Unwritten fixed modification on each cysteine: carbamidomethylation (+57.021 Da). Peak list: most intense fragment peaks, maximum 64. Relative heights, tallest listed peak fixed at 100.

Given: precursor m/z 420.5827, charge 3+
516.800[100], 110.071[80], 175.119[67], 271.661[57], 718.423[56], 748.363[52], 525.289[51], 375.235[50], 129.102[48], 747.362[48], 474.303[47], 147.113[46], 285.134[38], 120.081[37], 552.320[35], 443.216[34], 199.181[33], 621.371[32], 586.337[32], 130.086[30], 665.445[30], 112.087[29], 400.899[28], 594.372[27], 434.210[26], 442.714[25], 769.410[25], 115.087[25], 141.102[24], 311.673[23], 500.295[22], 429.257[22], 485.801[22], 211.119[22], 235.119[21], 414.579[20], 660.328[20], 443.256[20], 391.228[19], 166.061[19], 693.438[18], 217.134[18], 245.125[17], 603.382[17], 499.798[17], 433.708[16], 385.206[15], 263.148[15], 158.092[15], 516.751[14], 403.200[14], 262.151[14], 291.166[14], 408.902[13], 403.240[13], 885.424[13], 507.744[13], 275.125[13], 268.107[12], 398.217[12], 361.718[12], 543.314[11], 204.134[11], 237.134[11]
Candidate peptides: {"ARGTRPFVISR": 0.99}
PTMs: none | Elemental formula: C55H94N20O14 | Precursor error: +0.3 ppm | Backbone bonds with an ion: 7 of 10 | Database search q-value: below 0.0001 | From protein: Lysosomal alpha-glucosidase (GAA, P10253) | Position in protein: 590-600 | Residues the ladder does not order: A1-R2, G3-R5
Identified fragments: Imm-R-NH3 at 112.09, Imm-F at 120.08, y1-NH3 at 158.09, y1 at 175.12, b2-NH3 at 211.12, y2-NH3 at 245.13, y2 at 262.15, b5-NH3^2+ at 263.15, b5^2+ at 271.66, b6-NH3^2+ at 311.67, y3 at 375.24, b7-NH3^2+ at 385.21, precursor-H2O^3+ at 414.58, y7-NH3^2+ at 429.26, b8^2+ at 443.26, y4 at 474.30, b9^2+ at 499.80, internal-RPFV at 500.30, y9^2+ at 516.80, b5-NH3 at 525.29, b10^2+ at 543.31, y10-NH3^2+ at 586.34, y5 at 621.37, y6 at 718.42, b7-NH3 at 769.41

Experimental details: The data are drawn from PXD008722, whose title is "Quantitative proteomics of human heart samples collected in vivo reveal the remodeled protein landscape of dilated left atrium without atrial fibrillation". The biological material was derived from Homo sapiens. The digesting enzyme was trypsin. Fragmentation was carried out by HCD, with Q Exactive as the instrument.